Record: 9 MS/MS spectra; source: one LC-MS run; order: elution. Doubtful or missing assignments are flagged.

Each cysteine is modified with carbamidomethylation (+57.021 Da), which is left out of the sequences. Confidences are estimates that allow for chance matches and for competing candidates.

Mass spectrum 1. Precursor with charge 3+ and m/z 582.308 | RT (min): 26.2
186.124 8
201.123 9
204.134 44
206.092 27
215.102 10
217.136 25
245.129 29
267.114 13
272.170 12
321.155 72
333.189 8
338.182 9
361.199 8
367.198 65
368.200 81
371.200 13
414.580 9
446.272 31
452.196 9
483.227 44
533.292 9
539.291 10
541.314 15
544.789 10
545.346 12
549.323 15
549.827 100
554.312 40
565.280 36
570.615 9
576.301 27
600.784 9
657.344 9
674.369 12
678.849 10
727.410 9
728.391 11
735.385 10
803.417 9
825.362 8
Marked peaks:
333.189  y3 +ASR
446.272  y4 +L
545.346  y5 +V
803.417  y7 +EE
544.789  y9^2 +ER
245.129  y2-17
678.849  y11-17^2
735.385  y12-17^2
576.301  parent-17^3
Possible identities:
1. EGALREEREEVLASR via the M+1 peak, 0.75
2. another sequence or form, 0.25
Measured neutral mass: 1743.902 Da (M+1 peak)

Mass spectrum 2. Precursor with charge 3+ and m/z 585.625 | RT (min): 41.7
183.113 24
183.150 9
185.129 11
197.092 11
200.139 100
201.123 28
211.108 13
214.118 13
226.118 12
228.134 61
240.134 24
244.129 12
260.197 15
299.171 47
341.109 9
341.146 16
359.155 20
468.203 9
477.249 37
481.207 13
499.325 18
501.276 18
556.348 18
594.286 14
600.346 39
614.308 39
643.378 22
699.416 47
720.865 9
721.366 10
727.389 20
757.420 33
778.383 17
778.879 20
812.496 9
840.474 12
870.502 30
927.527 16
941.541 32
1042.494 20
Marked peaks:
260.197  y2 +IK
477.249  y4 +GC
614.308  y5 +H
727.389  y6 +L
840.474  y7 +L
214.118  b2 +VN
197.092  b2-17
Possible identities:
1. VNN[Deamidated]GVEDNALLHGCIK via the M+1 peak, 0.80
2. VNNGVEDN[Deamidated]ALLHGCIK via the M+1 peak, 0.05
Protein: Deoxyuridine triphosphatase (LMXM_06_0560, E9AKT5); Location: 199-214; Measured neutral mass: 1753.853 Da (M+1 peak)

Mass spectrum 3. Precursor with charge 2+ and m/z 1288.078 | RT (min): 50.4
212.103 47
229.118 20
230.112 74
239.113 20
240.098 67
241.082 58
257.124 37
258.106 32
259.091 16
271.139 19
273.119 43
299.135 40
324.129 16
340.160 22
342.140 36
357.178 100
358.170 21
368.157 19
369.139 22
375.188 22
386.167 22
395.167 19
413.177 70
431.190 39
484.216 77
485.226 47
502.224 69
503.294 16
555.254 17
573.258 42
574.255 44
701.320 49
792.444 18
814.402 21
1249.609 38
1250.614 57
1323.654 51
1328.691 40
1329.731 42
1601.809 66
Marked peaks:
375.188  y3 +QEV
273.119  b4
431.190  b6 +SA
502.224  b7 +A
573.258  b8 +A
701.320  b9 +Q
814.402  b10 +I
229.118  y2-18
357.178  y3-18
342.140  b5-18
413.177  b6-18
484.216  b7-18
555.254  b8-18
212.103  int. TQ-18
230.112  int. TQ
240.098  int. QE-18
257.124  int. QQ
258.106  int. QE
271.139  int. AAQ
340.160  int. TQQ-18
358.170  int. TQQ
368.157  int. QQE-18
386.167  int. QQE
Possible identities:
1. SGGASAAAQITSGSMNADYAASTQQEV via the M+2 peak, 0.85
2. another sequence or form, 0.15
Mods: none; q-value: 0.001; Protein: Paraflagellar rod protein 1D (LMXM_08_29_1760, E9ALP7); Location: 569-595; Measured neutral mass: 2574.141 Da (M+2 peak)

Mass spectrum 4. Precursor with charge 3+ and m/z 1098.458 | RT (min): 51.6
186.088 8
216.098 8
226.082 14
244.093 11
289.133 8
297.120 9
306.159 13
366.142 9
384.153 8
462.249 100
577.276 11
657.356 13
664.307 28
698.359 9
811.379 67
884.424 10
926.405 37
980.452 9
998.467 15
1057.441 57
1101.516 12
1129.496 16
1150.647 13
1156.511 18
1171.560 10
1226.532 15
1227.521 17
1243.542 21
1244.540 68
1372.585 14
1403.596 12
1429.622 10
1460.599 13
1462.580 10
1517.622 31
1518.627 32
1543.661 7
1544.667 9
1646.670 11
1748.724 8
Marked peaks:
306.159  y2 +MR
462.249  y4 +GV
577.276  y5 +D
664.307  y6 +S
811.379  y7 +F
926.405  y8 +D
1057.441  y9 +M
1156.511  y10 +V
1243.542  y11 +S
1403.596  y12 +C
1460.599  y13 +G
1517.622  y14 +G
1646.670  y15 +E
244.093  b2 +EN
698.359  b6
884.424  b8 +DA
998.467  b9 +N
1129.496  b10 +M
1244.540  b11 +D
1372.585  b12 +Q
1429.622  b13 +G
1543.661  b14 +N
289.133  y2-17
226.082  b2-18
297.120  b3-18
980.452  b9-18
1226.532  b11-18
1227.521  b11-17
216.098  a2
1101.516  a10
186.088  int. NA
1518.627  y14 iso1
1544.667  b14 iso1
Possible identities:
1. ENANLRDANMDQGNTEGGCSVMDFSDGVMR via the M+3 peak, 0.95
2. ENANLRDANMDQGN[Deamidated]TEGGCSVMDFSDGVMR via the M+2 peak, 0.05
The 1 Da shift has two readings: isotope or deamidation.
Mods: only the fixed ones; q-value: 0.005; Protein: C2 domain-containing protein (LMXM_33_2540, E9B545); Location: 464-493; Measured neutral mass: 3292.352 Da (M+3 peak)

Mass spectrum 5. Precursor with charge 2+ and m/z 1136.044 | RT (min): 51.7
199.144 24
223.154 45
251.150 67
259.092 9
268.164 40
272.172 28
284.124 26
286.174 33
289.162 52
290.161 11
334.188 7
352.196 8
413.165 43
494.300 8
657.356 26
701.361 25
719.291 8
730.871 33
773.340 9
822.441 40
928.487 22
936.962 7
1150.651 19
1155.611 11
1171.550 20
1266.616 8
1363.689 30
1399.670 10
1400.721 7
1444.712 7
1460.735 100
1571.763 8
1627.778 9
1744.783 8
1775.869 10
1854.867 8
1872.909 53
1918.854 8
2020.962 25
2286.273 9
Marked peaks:
289.162  y2 +NR
701.361  y6
928.487  y9 +GGL
1155.611  y11 +NI
1399.670  y13 +EN[Deamidated]
1627.778  y15 +EV
2020.962  y18 +TYE
251.150  b2 +HL
352.196  b3 +T
773.340  b6 +YEE
334.188  b3-18
223.154  a2
268.164  int. GLP
Possible identities:
1. HLTYEEVEN[Deamidated]NIGGLPVTDNR, 0.85
2. another sequence or form, 0.15
Mods: deamidation on N9; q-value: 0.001; Protein: EF-hand domain-containing protein (LMXM_36_3620, E9ATE1); Location: 14-33; Measured neutral mass: 2270.073 Da

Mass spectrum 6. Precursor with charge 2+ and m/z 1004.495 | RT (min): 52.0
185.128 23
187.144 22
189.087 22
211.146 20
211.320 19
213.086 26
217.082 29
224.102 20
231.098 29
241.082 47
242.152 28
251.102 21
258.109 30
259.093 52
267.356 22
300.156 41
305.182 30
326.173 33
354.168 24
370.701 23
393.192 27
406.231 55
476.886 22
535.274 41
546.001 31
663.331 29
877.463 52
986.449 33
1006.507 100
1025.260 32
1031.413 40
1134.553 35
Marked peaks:
305.182  y3 +SAK
406.231  y4 +T
535.274  y5 +E
663.331  y6 +Q
877.463  y8 +TL
1006.507  y9 +E
185.128  b2 +LA
300.156  b3 +D
Possible identities:
1. LADTEETLQETLQETSAK via the M+1 peak, 0.99
Mods: none; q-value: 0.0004; Protein: Kinesin motor domain-containing protein (LmxM_16_1460c_1, E8NHK6); Location: 671-688; Measured neutral mass: 2006.975 Da (M+1 peak)

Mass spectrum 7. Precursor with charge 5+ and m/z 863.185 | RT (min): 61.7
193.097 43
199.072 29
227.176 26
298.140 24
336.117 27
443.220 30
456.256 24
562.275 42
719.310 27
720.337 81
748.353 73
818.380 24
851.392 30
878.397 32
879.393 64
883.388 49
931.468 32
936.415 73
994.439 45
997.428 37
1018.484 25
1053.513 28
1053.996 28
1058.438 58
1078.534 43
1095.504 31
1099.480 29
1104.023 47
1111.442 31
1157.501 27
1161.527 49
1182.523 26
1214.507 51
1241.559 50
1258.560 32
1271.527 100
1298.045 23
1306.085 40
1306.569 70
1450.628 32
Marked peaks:
443.220  y3 +MHR
883.388  y6 +YNY
997.428  y7 +N
1182.523  y9 +AN
1450.628  y12 +NGP
1053.513  y18^2
1104.023  y19^2 +T
1161.527  y20^2 +D
1241.559  y21^2 +C
1306.085  y22^2 +E
562.275  b4
748.353  b5 +W
879.393  b6 +M
936.415  b7 +G
1099.480  b8 +Y
1214.507  b9 +D
1271.527  b10 +G
1095.504  y19-17^2
227.176  int. LL
336.117  int. GYD
Possible identities:
1. QRYNWMGYDGIESVECDTALLRSDNGPANNYNYMHR via the M+2 peak, 0.90
2. RQYNWMGYDGIESVECDTALLRSDNGPANNYNYMHR via the M+2 peak, 0.05
The order of two neighbouring residues is in doubt.
Mods: only the fixed ones; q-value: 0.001; Protein: Uncharacterized protein (LMXM_19_1160, E9AS67); Location: 8-43; Measured neutral mass: 4310.889 Da (M+2 peak)

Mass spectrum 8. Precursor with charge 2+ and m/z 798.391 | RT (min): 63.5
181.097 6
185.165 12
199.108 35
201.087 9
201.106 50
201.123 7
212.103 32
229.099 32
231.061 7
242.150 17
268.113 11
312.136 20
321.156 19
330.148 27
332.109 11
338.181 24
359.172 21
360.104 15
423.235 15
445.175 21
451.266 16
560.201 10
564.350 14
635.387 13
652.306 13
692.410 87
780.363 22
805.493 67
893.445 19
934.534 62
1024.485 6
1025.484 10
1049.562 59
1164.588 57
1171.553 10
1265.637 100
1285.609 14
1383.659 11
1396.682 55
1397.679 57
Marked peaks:
338.181  y2 +YR
451.266  y3 +L
564.350  y4 +L
635.387  y5 +A
692.410  y6 +G
805.493  y7 +I
934.534  y8 +E
1049.562  y9 +D
1164.588  y10 +D
1265.637  y11 +T
1396.682  y12 +M
199.108  b2 +TP
330.148  b3 +M
321.156  y2-17
181.097  b2-18
312.136  b3-18
201.106  int. PM-28
229.099  int. PM
231.061  int. DD
242.150  int. IGA
332.109  int. TDD
360.104  int. DDE
445.175  int. PMTD
560.201  int. PMTDD
1397.679  y12 iso1
Possible identities:
1. TPMTDDEIGALLYR via the M+1 peak, 0.99
Mods: none; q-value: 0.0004; Protein: Rib72 protein-like protein (LMXM_36_6380, E9AU74); Location: 702-715; Measured neutral mass: 1594.767 Da (M+1 peak)

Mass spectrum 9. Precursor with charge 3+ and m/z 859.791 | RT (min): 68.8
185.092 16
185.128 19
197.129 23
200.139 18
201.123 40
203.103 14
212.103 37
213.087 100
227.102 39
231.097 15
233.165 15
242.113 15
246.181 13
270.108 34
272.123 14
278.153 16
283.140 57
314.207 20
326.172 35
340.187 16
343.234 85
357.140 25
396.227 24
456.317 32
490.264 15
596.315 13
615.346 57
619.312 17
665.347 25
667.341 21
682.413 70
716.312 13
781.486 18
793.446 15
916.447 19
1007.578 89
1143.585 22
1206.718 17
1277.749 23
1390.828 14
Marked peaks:
246.181  y2 +VK
343.234  y3 +P
456.317  y4 +L
682.413  y6 +PE
781.486  y7 +V
1007.578  y9 +PE
1206.718  y11 +AK
1277.749  y12 +A
1390.828  y13 +L
242.113  b3 +SGP
357.140  b4 +D
270.108  int. GPD
272.123  int. AEA
283.140  int. PNA
326.172  int. PEV
340.187  int. PEL
665.347  int. PEVPEL
Possible identities:
1. SGPDPNALAEAYLAAKPEVPELPVK via the M+1 peak, 0.75
2. SGPDPN[Deamidated]ALAEAYLAAKPEVPELPVK, 0.15
The 1 Da shift has two readings: isotope or deamidation.
Protein: Uncharacterized protein (LMXM_16_1420, E9AQV4); Location: 272-296; Measured neutral mass: 2576.351 Da (M+1 peak)

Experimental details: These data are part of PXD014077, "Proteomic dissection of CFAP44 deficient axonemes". The sample was prepared from Leishmania mexicana MHOM/GT/2001/U1103. Promastigotes extracted with 1% octylglucoside, then 1M NaCl; flagellar skeletons purified by sucrose gradient centrifugation; FASP tryptic digestion; LC-MS/MS on Q Exactive; label-free quantitation (SINQ). The peptides result from digestion with trypsin. Fragmentation was carried out by HCD, with Q Exactive as the instrument.